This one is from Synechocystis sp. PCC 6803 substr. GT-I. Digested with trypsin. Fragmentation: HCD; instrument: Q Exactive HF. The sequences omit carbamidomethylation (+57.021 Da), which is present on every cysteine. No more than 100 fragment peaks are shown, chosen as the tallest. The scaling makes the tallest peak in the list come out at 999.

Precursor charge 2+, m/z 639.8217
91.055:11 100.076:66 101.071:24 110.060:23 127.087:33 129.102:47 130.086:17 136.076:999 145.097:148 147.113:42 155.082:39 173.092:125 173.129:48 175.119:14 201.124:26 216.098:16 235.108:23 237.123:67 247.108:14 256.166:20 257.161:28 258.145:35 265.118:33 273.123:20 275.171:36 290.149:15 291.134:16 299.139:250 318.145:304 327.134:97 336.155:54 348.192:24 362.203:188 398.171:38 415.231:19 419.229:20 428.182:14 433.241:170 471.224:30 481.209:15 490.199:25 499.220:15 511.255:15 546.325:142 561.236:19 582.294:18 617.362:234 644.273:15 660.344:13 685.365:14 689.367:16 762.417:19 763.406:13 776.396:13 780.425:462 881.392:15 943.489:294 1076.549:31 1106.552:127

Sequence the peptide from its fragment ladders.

For the precursor at m/z 639.8217 in charge state 2+, the neutral mass is 1277.629 Da.

Start at 19.018 (water plus a proton) and follow the y series from the C-terminus:
y1 147.113: +128.095 = K
y2 275.171: +128.058 = Q
y3 362.203: +87.032 = S
y4 433.241: +71.038 = A
y5 546.325: +113.084 = L/I
y6 617.362: +71.037 = A
y7 780.425: +163.063 = Y
y8 943.489: +163.064 = Y
y9 1106.552: +163.063 = Y
Difference between MH+ and the last y ion: 172.08 = perhaps A + T (order unknown)

b-ion ladder, read starting at the N-terminus, from a single proton (1.007):
b2 173.092: +172.085 = perhaps A + T (order unknown)
b3 336.155: +163.063 = Y
b4 499.220: +163.065 = Y

Sequence with mass gaps: {172.085}YYYALASQK. Read L as L or I.

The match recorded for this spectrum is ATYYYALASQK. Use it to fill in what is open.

- AT: calculated 172.085, observed 172.085
The whole peptide comes to 1277.629 Da, against 1277.629 measured.

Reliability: high
Assigned peaks: 147.11 [y1], 275.17 [y2], 362.20 [y3], 433.24 [y4], 546.33 [y5], 617.36 [y6], 780.43 [y7], 943.49 [y8], 1106.55 [y9], 173.09 [b2], 336.16 [b3], 499.22 [b4], 129.10 [y1-18], 130.09 [y1-17], 257.16 [y2-18], 258.15 [y2-17], 415.23 [y4-18], 762.42 [y7-18], 763.41 [y7-17], 155.08 [b2-18], 318.15 [b3-18], 481.21 [b4-18], 644.27 [b5-18], 145.10 [a2], 471.22 [a4], 216.10 [int SQ], 235.11 [int YA], 237.12 [int TY-28], 247.11 [int TY-18], 256.17 [int ALA], 265.12 [int TY], 299.14 [int YY-28], 327.13 [int YY], 348.19 [int YAL], 398.17 [int YYA], 419.23 [int YALA], 428.18 [int TYY], 490.20 [int YYY], 511.26 [int YYAL], 561.24 [int YYYA], 101.07 [imm Q], 136.08 [imm Y]